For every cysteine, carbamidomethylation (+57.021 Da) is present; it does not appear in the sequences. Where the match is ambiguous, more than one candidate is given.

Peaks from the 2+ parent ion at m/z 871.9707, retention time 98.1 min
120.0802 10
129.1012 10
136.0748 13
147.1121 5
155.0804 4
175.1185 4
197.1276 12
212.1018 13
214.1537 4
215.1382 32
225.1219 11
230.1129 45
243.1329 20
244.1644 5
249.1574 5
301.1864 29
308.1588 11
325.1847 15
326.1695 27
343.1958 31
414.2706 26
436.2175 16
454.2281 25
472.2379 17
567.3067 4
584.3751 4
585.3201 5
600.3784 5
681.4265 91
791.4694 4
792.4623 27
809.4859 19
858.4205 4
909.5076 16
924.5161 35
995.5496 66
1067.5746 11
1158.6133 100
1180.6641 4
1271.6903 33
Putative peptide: ELTQIYADQPGLLGPK [near certain]
Chemical formula: C79H127N19O25; Theoretical neutral mass: 1741.9251 Da; Precursor error: +1.0 ppm; Explained intensity: 87%; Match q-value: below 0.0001; Protein's organism: Mytilus edulis; Order not shown by the fragments: E1-L2, T3-Q4, G11-L12
Ion assignments: y(1)-H2O 129.10, immonium Y 136.07, y(1) 147.11, PG internal 155.08, TQ-H2O internal 212.10, a(2) 215.14, b(2)-H2O 225.12, TQ internal 230.11, b(2) 243.13, y(2) 244.16, y(3) 301.19, LTQ-H2O internal 325.18, b(3)-H2O 326.17, LTQ internal 343.20, y(4) 414.27, b(4)-H2O 454.23, b(4) 472.24, b(5)-H2O 567.31, y(6) 584.38, b(5) 585.32, y(7) 681.43, y(8)-NH3 792.46, y(8) 809.49, y(9) 924.52, y(10) 995.55, y(11) 1158.61, y(12) 1271.69

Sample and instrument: This sample is of Mytilus edulis origin. Experimental condition: material: digestive gland mitochondria; extract: phosphoprotein enrichment; treatment: hypoxia-reoxygenation (10 min anoxia, 15 min reoxygenation). Cleavage enzyme: trypsin. Run on Q Exactive.